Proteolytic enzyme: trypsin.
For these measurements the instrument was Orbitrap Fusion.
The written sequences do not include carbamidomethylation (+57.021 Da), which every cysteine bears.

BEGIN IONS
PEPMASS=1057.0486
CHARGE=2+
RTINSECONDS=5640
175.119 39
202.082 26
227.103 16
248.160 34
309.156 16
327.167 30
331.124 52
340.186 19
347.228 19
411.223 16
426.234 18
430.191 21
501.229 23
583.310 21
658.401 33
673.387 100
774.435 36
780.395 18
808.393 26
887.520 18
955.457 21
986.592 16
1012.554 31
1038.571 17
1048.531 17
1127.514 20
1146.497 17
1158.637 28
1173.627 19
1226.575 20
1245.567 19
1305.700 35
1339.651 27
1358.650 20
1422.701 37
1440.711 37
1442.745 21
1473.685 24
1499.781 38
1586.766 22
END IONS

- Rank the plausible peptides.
  SNEVALGHFGDVLTPTQVTK (0.99)

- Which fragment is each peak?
  202.082 = b2, 248.160 = y2, 309.156 = int. PTQ-H2O, 327.167 = int. PTQ, 331.124 = b3, 347.228 = y3, 426.234 = int. PTQV, 430.191 = b4, 501.229 = b5, 673.387 = y6, 774.435 = y7, 780.395 = a8, 808.393 = b8, 887.520 = y8, 955.457 = b9, 986.592 = y9, 1048.531 = precursor-NH3++, 1127.514 = b11, 1158.637 = y11, 1226.575 = b12, 1305.700 = y12, 1339.651 = b13, 1422.701 = b14-H2O, 1440.711 = b14, 1499.781 = y14

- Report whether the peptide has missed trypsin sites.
  None were missed.